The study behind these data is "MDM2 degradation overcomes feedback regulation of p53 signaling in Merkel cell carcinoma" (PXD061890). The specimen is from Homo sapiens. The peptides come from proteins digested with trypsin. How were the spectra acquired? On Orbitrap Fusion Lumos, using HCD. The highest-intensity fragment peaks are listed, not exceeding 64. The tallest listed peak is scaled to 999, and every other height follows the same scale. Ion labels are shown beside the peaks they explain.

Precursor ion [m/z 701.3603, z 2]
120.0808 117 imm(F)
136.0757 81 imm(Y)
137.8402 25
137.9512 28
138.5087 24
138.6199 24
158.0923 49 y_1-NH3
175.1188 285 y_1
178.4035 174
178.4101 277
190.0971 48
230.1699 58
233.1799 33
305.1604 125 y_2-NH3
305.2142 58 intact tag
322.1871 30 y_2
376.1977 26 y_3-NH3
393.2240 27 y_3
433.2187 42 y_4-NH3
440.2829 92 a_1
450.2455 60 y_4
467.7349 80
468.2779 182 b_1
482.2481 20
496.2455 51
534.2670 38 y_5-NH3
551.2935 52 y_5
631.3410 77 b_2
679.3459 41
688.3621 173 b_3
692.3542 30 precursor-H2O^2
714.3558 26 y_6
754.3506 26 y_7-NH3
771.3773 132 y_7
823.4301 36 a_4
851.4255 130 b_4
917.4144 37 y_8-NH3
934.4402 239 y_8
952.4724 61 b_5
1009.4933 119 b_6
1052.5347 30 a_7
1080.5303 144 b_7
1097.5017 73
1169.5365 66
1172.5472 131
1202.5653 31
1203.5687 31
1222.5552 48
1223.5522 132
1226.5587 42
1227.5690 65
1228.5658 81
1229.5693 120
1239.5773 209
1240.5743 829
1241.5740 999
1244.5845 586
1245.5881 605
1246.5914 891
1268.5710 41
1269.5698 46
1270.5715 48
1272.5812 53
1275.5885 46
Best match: (+304.21)-YYGYTGAFR
Probability: 0.99
Other possibilities: n/a
Modified residues: a TMTpro tag on the N-terminus | Elemental formula: C61[13C]7H93N13[15N]2O17 | Calculated mass: 1400.7049 Da | Precursor mass error: +0.8 ppm | Explained intensity: 29% | Backbone bonds with an ion: 8 of 8 | Observed mass: 1400.706 Da | Stretches of unproven order: none